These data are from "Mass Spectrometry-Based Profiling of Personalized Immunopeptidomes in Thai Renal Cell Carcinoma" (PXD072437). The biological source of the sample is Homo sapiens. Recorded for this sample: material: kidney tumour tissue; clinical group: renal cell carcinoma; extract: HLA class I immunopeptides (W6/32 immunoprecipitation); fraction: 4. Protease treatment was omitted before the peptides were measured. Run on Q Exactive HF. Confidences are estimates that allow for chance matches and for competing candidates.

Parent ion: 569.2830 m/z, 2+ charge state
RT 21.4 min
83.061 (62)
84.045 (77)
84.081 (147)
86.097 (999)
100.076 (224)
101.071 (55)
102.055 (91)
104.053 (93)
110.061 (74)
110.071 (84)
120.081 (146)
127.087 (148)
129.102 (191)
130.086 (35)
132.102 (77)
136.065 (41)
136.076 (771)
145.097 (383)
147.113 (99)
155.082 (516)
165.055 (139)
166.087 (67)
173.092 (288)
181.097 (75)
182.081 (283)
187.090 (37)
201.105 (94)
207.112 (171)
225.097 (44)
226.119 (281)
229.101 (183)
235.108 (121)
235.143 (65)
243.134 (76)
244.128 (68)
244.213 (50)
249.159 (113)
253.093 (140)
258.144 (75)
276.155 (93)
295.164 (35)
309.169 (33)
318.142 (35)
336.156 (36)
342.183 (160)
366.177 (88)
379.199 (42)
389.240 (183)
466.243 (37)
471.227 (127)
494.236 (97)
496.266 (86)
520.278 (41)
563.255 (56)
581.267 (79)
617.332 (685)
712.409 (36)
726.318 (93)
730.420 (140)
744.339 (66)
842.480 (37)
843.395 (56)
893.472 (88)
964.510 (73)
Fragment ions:
182.081 → y1 +Y
295.164 → y2 +I
253.093 → b2 +DH
366.177 → b3 +L
494.236 → b4 +Q
581.267 → b5 +S
843.395 → b7 +YV
563.255 → b5-H2O
726.318 → b6-H2O
225.097 → a2
466.243 → a4
84.045 → Imm-Q-NH3
86.097 → Imm-L/I
101.071 → Imm-Q
110.071 → Imm-H
136.076 → Imm-Y
Peptide: DHLQSYVIY
Certainty: 99%
Other possibilities: -
Elemental formula: C53H76N12O16; Calculated monoisotopic mass: 1136.5502 Da; Precursor mass error: +1.1 ppm; Bonds covered: 6 of 8; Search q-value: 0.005; Protein: Exocyst complex component 1 (EXOC1, Q9NV70); Species: Homo sapiens; Measured neutral mass: 1136.551 Da; Order not fixed by the main ion series: D1-H2, Y6-V7